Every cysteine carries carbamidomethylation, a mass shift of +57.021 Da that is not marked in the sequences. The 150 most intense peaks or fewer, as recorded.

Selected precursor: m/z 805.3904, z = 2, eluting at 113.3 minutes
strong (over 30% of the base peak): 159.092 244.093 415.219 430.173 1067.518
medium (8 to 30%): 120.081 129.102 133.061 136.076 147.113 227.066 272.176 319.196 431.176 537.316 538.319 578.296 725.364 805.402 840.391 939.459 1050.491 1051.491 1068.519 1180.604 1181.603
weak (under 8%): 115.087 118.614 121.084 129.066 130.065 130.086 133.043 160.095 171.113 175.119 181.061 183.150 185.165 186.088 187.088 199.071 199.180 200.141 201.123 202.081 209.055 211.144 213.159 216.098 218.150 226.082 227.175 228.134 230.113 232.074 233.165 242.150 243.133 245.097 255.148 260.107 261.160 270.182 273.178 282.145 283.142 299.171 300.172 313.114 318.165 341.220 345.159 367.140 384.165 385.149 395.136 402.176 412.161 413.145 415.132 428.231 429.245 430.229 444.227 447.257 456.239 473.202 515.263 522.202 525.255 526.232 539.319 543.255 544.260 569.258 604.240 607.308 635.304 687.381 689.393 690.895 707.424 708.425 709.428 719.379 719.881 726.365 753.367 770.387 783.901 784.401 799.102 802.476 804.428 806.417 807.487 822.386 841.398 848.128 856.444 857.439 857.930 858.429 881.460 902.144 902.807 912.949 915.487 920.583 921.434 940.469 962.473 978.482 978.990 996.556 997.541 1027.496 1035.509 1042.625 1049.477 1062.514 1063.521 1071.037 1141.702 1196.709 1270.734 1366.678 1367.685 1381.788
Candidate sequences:
#1 DQWIQVDFMQTAK (very strong, 99%)
Molecular formula: C72H108N18O22S; Precursor error: +3.5 ppm; Backbone bonds with an ion: 11 of 12; Protein match: Uncharacterized protein (NEMVEDRAFT_v1g247592, A7SV43); Position in protein: 76-88; Taxon: Nematostella vectensis; Neutral mass: 1608.766 Da; Order taken from the database: D1-Q2
Assigned peaks: 120.081 -> imm. F | 121.084 -> imm. F isotope | 129.102 -> y1-H2O | 130.086 -> y1-NH3 | 147.113 -> y1 | 159.092 -> imm. W | 160.095 -> imm. W isotope | 200.141 -> y2-H2O | 201.123 -> y2-NH3 | 216.098 -> a2 | 218.150 -> y2 | 226.082 -> b2-H2O | 227.066 -> b2-NH3 | 228.134 -> int(QV) | 230.113 -> int(QT) | 242.150 -> int(IQ) | 244.093 -> b2 | 245.097 -> b2 isotope | 260.107 -> int(MQ) | 272.176 -> int(WI-CO) | 273.178 -> int(WI-CO) isotope | 300.172 -> int(WI) | 319.196 -> y3 | 341.220 -> int(IQV) | 402.176 -> a3 | 412.161 -> b3-H2O | 413.145 -> b3-NH3 | 428.231 -> int(QWI) | 429.245 -> y4-H2O | 430.173 -> b3 | 430.229 -> y4-NH3 | 431.176 -> b3 isotope | 447.257 -> y4 | 515.263 -> a4 | 522.202 -> int(DFMQ) | 526.232 -> b4-NH3 | 543.255 -> b4 | 544.260 -> b4 isotope | 578.296 -> y5 | 725.364 -> y6 | 726.365 -> y6 isotope | 770.387 -> b6 | 822.386 -> y7-H2O | 840.391 -> y7 | 841.398 -> y7 isotope | 939.459 -> y8 | 940.469 -> y8 isotope | 1050.491 -> y9-NH3 | 1051.491 -> y9-NH3 isotope | 1067.518 -> y9 | 1068.519 -> y9 isotope | 1180.604 -> y10 | 1181.603 -> y10 isotope | 1366.678 -> y11 | 1367.685 -> y11 isotope

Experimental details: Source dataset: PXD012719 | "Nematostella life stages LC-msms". This one is from Nematostella vectensis. Digest: trypsin. Spectra were recorded on Q Exactive using HCD fragmentation.